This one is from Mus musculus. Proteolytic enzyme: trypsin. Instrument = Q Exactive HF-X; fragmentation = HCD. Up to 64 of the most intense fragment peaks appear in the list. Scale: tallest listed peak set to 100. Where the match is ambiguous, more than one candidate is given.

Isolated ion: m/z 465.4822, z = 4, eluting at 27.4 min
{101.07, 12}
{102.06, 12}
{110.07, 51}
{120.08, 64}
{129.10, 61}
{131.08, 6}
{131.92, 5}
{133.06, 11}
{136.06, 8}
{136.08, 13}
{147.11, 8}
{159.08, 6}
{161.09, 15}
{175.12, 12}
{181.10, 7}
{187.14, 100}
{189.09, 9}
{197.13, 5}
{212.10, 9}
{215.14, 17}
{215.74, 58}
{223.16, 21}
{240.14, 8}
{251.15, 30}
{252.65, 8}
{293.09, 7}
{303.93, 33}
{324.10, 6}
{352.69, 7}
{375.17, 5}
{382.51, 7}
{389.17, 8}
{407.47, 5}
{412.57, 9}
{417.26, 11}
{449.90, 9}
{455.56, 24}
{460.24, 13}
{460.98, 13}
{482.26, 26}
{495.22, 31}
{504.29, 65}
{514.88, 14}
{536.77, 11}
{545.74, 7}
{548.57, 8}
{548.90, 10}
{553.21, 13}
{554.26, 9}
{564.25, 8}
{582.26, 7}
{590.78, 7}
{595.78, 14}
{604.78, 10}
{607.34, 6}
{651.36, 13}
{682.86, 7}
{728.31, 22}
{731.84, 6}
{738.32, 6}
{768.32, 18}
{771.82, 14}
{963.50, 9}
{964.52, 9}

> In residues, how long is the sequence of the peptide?
Its length is 16 residues.

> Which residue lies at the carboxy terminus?
Arginine (R).

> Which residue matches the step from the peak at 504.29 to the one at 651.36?
The separation is 147.07, consistent with phenylalanine (F) at residue mass 147.07.

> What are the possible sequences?
HIEDSGEKPNTFSNKR (secure)

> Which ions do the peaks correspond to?
E immonium at 102.06 | H immonium at 110.07 | F immonium at 120.08 | y1 at 175.12 | int(PN) at 212.10 | a2 at 223.16 | b2 at 251.15 | y4^2 at 252.65 | y3 at 417.26 | y12^3 at 455.56 | p-18^4 at 460.98 | y8^2 at 482.26 | b4 at 495.22 | y4 at 504.29 | b10-17^2 at 545.74 | b10^2 at 554.26 | b5-18 at 564.25 | b5 at 582.26 | b11-18^2 at 595.78 | b11^2 at 604.78 | y5 at 651.36 | y12^2 at 682.86 | y13-17^2 at 731.84 | b7 at 768.32 | y8 at 963.50